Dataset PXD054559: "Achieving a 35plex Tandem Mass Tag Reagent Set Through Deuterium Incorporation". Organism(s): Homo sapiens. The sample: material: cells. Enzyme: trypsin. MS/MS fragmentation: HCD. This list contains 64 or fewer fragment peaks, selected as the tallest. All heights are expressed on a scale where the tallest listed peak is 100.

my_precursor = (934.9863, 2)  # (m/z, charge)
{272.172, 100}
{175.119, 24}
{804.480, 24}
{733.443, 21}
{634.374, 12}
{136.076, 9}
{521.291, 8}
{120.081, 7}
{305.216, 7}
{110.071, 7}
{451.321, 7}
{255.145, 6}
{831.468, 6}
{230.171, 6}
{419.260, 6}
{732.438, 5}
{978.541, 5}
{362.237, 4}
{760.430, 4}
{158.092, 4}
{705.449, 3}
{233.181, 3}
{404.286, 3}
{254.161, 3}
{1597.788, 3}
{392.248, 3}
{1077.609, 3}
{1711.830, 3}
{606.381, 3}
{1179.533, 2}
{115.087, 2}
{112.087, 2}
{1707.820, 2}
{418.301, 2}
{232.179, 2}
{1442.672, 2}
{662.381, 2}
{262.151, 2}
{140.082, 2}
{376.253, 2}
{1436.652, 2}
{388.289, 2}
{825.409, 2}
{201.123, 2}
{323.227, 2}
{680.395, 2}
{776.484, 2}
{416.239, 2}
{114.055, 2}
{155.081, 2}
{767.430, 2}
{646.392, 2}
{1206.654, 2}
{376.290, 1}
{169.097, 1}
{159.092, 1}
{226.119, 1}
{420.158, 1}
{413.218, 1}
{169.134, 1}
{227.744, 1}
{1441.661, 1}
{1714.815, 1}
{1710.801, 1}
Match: [+304.2071]-GGPPFAFVEFEDPR (confidence 0.90)
PTMs: a TMTpro tag on the N-terminus; Elemental formula: C82[13C]7H126N18[15N]2O24; Calculated mass: 1867.9429 Da; Bonds covered: 9 of 13; Protein match: Serine/arginine-rich splicing factor 1 (SRSF1, Q07955); Protein positions: 52-65; Observed mass: 1867.958 Da; Residues the ladder does not order: P3-F5, F10-D12
Peaks accounted for: {"175.119": "y(1) +R", "272.172": "y(2) +P", "362.237": "b(1) +[+304.2071]-G", "419.260": "b(2) +G", "760.430": "b(5) +PPF", "831.468": "b(6) +A", "978.541": "b(7) +F", "1077.609": "b(8) +V", "1206.654": "b(9) +E", "1597.788": "b(12) +FED", "158.092": "y(1)-NH3", "254.161": "y(2)-H2O", "255.145": "y(2)-NH3", "732.438": "a(5)", "155.081": "GP internal", "413.218": "PPFA internal", "112.087": "imm(R-NH3)", "120.081": "imm(F)", "305.216": "intact tag"}